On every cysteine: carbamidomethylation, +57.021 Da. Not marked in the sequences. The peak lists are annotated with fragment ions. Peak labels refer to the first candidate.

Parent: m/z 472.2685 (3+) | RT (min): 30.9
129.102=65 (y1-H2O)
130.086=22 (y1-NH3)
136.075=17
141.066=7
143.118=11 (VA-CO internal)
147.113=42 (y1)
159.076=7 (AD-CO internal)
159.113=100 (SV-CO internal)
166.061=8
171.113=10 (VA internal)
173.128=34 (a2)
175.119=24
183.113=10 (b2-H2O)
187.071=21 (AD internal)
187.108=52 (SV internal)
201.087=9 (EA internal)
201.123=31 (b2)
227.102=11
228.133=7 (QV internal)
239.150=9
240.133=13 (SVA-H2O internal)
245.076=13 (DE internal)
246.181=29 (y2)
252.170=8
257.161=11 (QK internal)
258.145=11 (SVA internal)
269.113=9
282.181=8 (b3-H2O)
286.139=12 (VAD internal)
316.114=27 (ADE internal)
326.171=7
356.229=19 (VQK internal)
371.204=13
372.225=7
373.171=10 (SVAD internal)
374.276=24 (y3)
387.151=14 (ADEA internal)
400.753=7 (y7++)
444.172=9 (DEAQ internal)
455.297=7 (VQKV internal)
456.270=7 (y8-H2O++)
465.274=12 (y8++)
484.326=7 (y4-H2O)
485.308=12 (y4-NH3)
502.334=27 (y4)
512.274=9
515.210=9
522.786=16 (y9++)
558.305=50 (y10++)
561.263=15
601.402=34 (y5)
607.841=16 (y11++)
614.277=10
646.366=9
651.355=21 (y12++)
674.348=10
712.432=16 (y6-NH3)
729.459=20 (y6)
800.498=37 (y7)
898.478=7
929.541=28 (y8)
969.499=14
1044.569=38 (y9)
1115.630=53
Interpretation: ISVADEAQVQKVK 0.99
Mods: none; Precursor mass error: +0.7 ppm; Intensity explained: 79%; Backbone bonds with an ion: 12 of 12; Protein: Carboxypeptidase A1 (CPA1, P15085); Position in protein: 28-40

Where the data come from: The sample was sourced from Homo sapiens. Protease: trypsin. The fragmentation method was HCD.